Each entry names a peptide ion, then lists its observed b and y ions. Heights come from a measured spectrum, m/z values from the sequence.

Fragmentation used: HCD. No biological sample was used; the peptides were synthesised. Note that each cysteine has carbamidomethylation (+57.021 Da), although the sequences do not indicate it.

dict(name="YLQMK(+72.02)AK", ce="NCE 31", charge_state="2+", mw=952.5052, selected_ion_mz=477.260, ms2=[
    (147.113,14.26,"y1"),
    (218.150,21.44,"y2"),
    (277.155,29.59,"b2"),
    (339.186,2.14,"y5++"),
    (395.728,4.18,"y6++"),
    (404.207,1.63,"b6++"),
    (405.213,7.02,"b3"),
    (418.266,36.65,"y3"),
    (536.254,1.27,"b4"),
    (549.307,55.22,"y4"),
    (677.365,100.00,"y5"),
    (736.370,0.56,"b5"),
    (790.449,34.94,"y6"),
    (807.407,0.40,"b6")
])

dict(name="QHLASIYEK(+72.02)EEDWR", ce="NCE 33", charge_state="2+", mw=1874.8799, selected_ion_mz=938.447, ms2=[
    (175.119,46.51,"y1"),
    (266.125,21.44,"b2"),
    (361.198,100.00,"y2"),
    (379.209,20.48,"b3"),
    (476.225,10.45,"y3"),
    (605.268,7.55,"y4"),
    (1063.469,9.14,"y7"),
    (1226.532,43.87,"y8"),
    (1339.616,8.98,"y9"),
    (1426.649,30.13,"y10"),
    (1497.686,49.22,"y11"),
    (1610.770,29.59,"y12")
])

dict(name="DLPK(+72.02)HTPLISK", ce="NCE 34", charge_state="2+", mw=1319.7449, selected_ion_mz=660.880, ms2=[
    (147.113,19.31,"y1"),
    (229.118,9.74,"b2"),
    (234.145,50.63,"y2"),
    (326.171,2.39,"b3"),
    (347.229,13.44,"y3"),
    (398.240,2.35,"y7++"),
    (460.313,2.99,"y4"),
    (498.298,10.08,"y8++"),
    (526.287,2.49,"b4"),
    (546.824,100.00,"y9++"),
    (557.366,31.69,"y5"),
    (603.366,6.87,"y10++"),
    (658.413,18.93,"y6"),
    (663.346,4.84,"b5"),
    (764.394,12.43,"b6"),
    (795.472,33.81,"y7"),
    (974.531,9.17,"b8"),
    (995.588,8.76,"y8"),
    (1087.615,3.93,"b9"),
    (1092.641,32.10,"y9")
])

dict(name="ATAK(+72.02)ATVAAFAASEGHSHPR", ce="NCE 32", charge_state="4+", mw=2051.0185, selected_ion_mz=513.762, ms2=[
    (137.082,3.74,"y3+++"),
    (173.092,21.67,"b2"),
    (175.119,62.74,"y1"),
    (244.129,7.50,"b3"),
    (258.145,22.50,"b5++"),
    (272.172,49.46,"y2"),
    (317.164,10.46,"y5++"),
    (345.675,17.71,"y6++"),
    (350.169,13.12,"y10+++"),
    (358.203,3.17,"b7++"),
    (393.721,11.83,"b8++"),
    (409.231,6.56,"y3"),
    (410.196,10.79,"y7++"),
    (429.240,6.12,"b9++"),
    (444.245,25.51,"b4"),
    (453.712,22.29,"y8++"),
    (489.231,63.87,"y9++"),
    (496.263,100.00,"y4"),
    (515.282,11.91,"b5"),
    (524.750,64.84,"y10++"),
    (594.292,1.60,"b18+++"),
    (598.284,71.63,"y11++"),
    (633.322,2.72,"y5"),
    (633.802,19.48,"y12++"),
    (669.321,34.06,"y13++"),
    (690.343,11.55,"y6"),
    (710.359,1.13,"b15++"),
    (715.398,29.79,"b7"),
    (718.855,4.35,"y14++"),
    (786.436,27.15,"b8"),
    (819.386,3.53,"y7"),
    (857.473,34.13,"b9"),
    (906.418,30.69,"y8"),
    (977.455,12.60,"y9"),
    (1048.492,7.19,"y10"),
    (1195.560,3.10,"y11")
])